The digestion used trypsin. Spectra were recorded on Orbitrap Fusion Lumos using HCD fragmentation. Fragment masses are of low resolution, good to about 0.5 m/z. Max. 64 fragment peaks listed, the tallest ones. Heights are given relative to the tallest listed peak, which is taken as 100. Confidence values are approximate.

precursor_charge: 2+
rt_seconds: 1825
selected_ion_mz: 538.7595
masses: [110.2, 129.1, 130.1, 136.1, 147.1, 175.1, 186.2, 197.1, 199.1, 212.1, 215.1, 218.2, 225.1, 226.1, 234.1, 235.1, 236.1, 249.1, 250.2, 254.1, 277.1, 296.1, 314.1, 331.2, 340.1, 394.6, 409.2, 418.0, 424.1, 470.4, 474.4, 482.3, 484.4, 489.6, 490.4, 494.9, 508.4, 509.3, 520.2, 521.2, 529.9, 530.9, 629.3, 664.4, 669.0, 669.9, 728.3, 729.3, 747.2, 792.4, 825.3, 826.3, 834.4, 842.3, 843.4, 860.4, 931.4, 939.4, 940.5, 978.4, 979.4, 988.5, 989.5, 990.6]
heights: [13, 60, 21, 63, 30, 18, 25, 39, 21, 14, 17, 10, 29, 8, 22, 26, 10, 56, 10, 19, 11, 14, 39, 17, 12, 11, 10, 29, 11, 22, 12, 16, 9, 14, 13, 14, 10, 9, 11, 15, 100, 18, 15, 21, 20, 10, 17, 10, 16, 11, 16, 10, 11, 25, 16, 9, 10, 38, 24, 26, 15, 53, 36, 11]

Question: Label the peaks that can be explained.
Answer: 175.1 y1; 482.3 y4; 629.3 y5; 728.3 y6; 842.3 y7; 939.4 y8; 470.4 y8^2+; 235.1 b2; 825.3 y7-17; 331.2 b3-18; 529.9 precursor-18^2+; 729.3 y6 M+1; 826.3 y7-17 M+1; 843.4 y7 M+1; 940.5 y8 M+1

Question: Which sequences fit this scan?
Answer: HPNVFGFCR
Confidence: almost certain, 99%

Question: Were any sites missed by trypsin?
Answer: None present.

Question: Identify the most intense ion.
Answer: m/z 529.9 is assigned as precursor-18^2+, that is, the whole peptide after loss of water.

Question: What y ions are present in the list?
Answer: y1, y4, y5, y6, y7 and y8.

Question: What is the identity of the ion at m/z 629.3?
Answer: m/z 629.3 = y5; the last 5 residues (FGFCR), charge 1+.